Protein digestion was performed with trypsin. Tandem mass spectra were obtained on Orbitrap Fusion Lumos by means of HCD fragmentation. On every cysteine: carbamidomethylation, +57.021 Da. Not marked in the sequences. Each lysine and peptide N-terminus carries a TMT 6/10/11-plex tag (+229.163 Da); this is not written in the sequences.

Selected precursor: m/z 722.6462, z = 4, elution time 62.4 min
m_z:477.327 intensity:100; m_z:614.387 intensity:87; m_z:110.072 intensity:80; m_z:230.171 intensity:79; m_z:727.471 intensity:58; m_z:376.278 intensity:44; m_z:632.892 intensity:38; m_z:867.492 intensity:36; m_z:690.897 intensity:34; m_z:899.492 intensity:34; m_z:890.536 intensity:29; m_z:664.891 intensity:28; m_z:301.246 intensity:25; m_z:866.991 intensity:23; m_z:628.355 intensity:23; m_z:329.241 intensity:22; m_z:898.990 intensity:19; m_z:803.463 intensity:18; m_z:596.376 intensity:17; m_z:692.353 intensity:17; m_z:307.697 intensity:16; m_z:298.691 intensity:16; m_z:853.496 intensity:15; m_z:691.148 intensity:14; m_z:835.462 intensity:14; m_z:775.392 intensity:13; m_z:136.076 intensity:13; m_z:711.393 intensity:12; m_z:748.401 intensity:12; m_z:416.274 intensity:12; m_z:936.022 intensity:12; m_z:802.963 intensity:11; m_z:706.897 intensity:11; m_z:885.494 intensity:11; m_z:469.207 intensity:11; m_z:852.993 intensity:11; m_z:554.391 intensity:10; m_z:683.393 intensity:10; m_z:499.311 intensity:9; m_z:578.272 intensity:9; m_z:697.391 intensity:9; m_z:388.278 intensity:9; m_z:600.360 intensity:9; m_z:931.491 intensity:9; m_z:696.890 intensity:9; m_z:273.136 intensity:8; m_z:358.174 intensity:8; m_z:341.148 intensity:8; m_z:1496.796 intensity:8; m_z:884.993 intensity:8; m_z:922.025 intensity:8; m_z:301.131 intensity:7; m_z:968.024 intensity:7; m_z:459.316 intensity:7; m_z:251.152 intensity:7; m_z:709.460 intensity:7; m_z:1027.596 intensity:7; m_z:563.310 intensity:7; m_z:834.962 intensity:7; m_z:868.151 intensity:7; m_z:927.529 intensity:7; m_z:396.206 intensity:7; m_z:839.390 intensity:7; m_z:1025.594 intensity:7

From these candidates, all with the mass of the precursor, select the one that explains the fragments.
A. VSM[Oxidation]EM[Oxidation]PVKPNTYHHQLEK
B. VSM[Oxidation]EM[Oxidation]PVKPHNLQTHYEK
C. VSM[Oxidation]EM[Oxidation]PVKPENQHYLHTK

Option C. b and y ions that find a matching peak: 8 for A, 8 for B and 14 for C.

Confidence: near certain, 99%
Assigned peaks: {"y1": 376.278, "y2": 477.327, "y3": 614.387, "y3^2": 307.697, "y4": 727.471, "y5": 890.536, "y6": 1027.596, "y10^2": 748.401, "b1": 329.241, "b2": 416.274, "b3": 563.310, "b4": 692.353, "b5": 839.390, "b8^2": 696.890, "y2-18": 459.316, "y3-18": 596.376, "y3-18^2": 298.691, "y4-18": 709.460, "b3-64": 499.311, "b4-64": 628.355, "b5-64": 775.392, "a1": 301.246, "a2": 388.278, "internal LH": 251.152, "internal HY-28": 273.136, "internal HY": 301.131, "internal PEN": 341.148, "internal PENQ": 469.207, "internal PVK": 554.391, "imm H": 110.072, "imm Y": 136.076, "tag ion": 230.171, "b8^2 iso1": 697.391}